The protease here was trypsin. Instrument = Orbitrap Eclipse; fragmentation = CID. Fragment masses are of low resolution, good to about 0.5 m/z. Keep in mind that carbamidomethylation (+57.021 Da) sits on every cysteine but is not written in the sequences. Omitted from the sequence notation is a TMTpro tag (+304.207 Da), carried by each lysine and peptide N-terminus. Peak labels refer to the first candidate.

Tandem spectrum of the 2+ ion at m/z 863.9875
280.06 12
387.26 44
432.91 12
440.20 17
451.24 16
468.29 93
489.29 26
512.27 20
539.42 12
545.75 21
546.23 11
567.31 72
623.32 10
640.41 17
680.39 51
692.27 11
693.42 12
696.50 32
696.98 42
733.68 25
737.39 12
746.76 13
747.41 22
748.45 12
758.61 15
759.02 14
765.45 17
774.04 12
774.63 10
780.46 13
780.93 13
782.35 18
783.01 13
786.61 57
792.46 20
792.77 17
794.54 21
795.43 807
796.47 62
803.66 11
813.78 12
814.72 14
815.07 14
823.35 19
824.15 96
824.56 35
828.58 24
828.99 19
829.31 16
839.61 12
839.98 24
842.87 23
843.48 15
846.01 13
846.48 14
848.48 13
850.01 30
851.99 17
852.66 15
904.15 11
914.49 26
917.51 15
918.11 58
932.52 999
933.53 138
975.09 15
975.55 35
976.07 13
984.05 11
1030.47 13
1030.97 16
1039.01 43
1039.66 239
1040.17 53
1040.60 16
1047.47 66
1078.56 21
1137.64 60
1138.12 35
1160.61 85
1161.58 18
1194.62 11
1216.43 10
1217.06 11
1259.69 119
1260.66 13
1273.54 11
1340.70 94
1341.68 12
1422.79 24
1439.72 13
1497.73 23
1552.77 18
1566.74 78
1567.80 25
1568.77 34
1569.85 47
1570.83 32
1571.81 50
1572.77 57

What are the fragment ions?
387.26: y(3) +VLR | 932.52: y(8) | 1047.47: y(9) +D | 1160.61: y(10) +L | 1259.69: y(11) +V | 468.29: b(1) +Y | 567.31: b(2) +V | 680.39: b(3) +L | 795.43: b(4) +D | 1078.56: b(7) +PSV | 1340.70: b(9) +FD | 914.49: y(8)-H2O | 796.47: b(4) iso1 | 933.53: y(8) iso1 | 1161.58: y(10) iso1 | 1260.66: y(11) iso1 | 1341.68: b(9) iso1

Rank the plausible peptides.
YVLDPSVFDVLR - 0.99

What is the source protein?
UTP--glucose-1-phosphate uridylyltransferase (KY5_3383c, A0A291Q9L7), residues 216 to 227.

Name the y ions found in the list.
y3, y8, y9, y10 and y11.

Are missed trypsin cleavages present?
There are none.